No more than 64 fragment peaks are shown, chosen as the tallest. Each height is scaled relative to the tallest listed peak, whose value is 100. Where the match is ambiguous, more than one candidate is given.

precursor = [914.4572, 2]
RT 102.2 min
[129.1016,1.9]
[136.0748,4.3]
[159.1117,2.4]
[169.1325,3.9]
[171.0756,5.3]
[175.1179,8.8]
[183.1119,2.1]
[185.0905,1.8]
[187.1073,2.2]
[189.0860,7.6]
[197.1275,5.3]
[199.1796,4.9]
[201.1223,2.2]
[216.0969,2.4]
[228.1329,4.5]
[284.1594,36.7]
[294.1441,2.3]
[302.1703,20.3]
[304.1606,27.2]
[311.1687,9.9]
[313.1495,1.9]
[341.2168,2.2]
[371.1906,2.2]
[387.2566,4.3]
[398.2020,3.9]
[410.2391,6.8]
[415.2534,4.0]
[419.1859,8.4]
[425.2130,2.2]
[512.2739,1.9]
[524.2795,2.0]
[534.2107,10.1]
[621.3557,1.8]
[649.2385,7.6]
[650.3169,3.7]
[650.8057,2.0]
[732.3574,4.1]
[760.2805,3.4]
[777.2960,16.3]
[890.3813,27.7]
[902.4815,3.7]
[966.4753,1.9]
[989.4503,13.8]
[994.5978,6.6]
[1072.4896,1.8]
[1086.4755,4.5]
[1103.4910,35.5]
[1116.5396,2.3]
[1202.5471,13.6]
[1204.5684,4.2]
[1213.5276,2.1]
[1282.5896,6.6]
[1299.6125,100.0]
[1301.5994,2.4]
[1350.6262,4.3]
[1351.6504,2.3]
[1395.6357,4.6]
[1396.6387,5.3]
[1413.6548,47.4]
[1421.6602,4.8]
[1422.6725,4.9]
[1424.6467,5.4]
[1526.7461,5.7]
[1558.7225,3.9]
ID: TSLINPVNVIQDDDER
Chance of being right: 99%
Modified residues: none | Monoisotopic mass: 1826.9010 Da | Error: -0.6 ppm | Share of listed intensity explained: 83% | Backbone bonds with an ion: 14 of 15 | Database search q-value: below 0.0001 | Measured neutral mass: 1826.900 Da
Peaks accounted for:
- int PV-CO, 169.1325
- b2-H2O+, 171.0756
- y1+, 175.1179
- int SL-H2O, 183.1119
- b2+, 189.0860
- int PV, 197.1275
- int SL, 201.1223
- int IN, 228.1329
- b3-H2O+, 284.1594
- b3+, 302.1703
- y2+, 304.1606
- int NPV, 311.1687
- int LIN, 341.2168
- a4+, 387.2566
- int PVNV, 410.2391
- b4+, 415.2534
- y3+, 419.1859
- int NPVN, 425.2130
- b5-NH3+, 512.2739
- y4+, 534.2107
- y5+, 649.2385
- y11++, 650.3169
- y6+, 777.2960
- y7+, 890.3813
- y8+, 989.4503
- y9-NH3+, 1086.4755
- y9+, 1103.4910
- y10+, 1202.5471
- y11-NH3+, 1282.5896
- y11+, 1299.6125
- y12-H2O+, 1395.6357
- y12-NH3+, 1396.6387
- y12+, 1413.6548
- y13+, 1526.7461

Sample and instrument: This sample is of Mytilus edulis origin. Experimental condition: material: digestive gland mitochondria; extract: phosphoprotein enrichment; treatment: normoxic control. Proteolysis was carried out with trypsin. Which instrument? Q Exactive.